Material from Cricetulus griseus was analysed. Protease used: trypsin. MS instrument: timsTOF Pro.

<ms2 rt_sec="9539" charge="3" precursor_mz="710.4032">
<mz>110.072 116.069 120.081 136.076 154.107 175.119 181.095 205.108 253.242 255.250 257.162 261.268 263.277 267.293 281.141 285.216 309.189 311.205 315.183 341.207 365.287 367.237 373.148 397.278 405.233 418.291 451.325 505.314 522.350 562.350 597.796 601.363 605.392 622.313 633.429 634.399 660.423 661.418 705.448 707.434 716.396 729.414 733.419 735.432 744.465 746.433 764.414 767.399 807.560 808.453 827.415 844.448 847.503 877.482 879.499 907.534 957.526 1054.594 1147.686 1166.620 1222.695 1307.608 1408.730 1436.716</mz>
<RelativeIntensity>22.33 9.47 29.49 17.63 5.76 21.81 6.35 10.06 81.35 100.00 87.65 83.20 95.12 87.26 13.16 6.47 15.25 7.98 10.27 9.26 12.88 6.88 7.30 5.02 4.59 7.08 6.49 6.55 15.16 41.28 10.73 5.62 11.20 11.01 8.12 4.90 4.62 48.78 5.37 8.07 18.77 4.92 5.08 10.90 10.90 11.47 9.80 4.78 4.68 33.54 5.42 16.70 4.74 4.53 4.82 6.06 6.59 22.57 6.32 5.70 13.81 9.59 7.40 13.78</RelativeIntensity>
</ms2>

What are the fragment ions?
175.119 (y1 +R); 601.363 (y5); 716.396 (y6 +D); 844.448 (y7 +Q); 957.526 (y8 +I); 1054.594 (y9 +P); 1222.695 (y11 +PA); 418.291 (b1 +(tmtpro)-L); 562.350 (b3 +SG); 661.418 (b4 +V); 808.453 (b5 +M(ox)); 907.534 (b6 +V); 827.415 (y7-NH3); 622.313 (internal-PAPIQD)

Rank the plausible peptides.
(tmtpro)-LSGVM(ox)VPAPIQDLEALR
Match probability: 0.99
Other possibilities: none

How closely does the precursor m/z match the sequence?
Theoretical m/z = 710.4035, thus error = -0.4 ppm.

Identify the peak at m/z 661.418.
The peak at m/z 661.418 comes from b4, that is, the first 4 residues (LSGV), charge 1+.

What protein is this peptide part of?
Ataxin-10 (Atxn10, A0A9J7F631), residues 11 to 27.

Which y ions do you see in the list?
y1, y5, y6, y7, y8, y9 and y11.